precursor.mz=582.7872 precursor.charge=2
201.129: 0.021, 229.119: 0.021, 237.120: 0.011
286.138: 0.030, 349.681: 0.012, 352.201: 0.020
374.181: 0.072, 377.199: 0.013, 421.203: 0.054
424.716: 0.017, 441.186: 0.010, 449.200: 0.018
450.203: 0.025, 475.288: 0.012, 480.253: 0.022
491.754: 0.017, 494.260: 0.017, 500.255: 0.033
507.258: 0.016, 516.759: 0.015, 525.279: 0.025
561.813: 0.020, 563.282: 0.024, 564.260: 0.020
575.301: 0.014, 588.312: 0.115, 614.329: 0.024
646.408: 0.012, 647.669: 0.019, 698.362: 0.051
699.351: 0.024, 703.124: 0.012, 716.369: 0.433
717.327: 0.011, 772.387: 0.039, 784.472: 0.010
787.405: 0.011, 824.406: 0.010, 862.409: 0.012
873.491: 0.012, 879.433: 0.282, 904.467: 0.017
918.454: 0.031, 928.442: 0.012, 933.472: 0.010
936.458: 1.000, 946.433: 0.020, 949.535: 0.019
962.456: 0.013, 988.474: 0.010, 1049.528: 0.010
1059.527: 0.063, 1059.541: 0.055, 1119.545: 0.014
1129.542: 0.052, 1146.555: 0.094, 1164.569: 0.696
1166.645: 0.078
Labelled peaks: 229.119 = b2; 237.120 = y2; 286.138 = b3; 374.181 = y3; 421.203 = a4; 449.200 = b4; 480.253 = int(QK(hib)H); 500.255 = b8^2; 516.759 = y8-NH3^2; 525.279 = y8^2; 563.282 = int(GYQK(hib)); 588.312 = y4; 699.351 = y5-NH3; 716.369 = y5; 862.409 = y6-NH3; 879.433 = y6; 928.442 = b7; 936.458 = y7; 1049.528 = y8; 1164.569 = parent
Likeliest peptide: DLGYQK(hib)HAF (90%)
PTMs: hydroxyisobutyrylation on K6 | Calculated mass: 1163.5611 Da | Precursor error: -1.1 ppm | Share of listed intensity explained: 76% | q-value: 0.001 | Source protein: Polypeptide N-acetylgalactosaminyltransferase 11 (Galnt11, Q921L8) | Cleavage: one end was not made by the enzyme | Residues whose order the peaks leave open: none

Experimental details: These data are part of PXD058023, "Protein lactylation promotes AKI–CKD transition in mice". Organism of origin: Mus musculus. Sample conditions: material: kidney. Digested with trypsin. The instrument was timsTOF Pro. Fragment peaks have been charge-reduced to 1+ wherever their charge could be determined.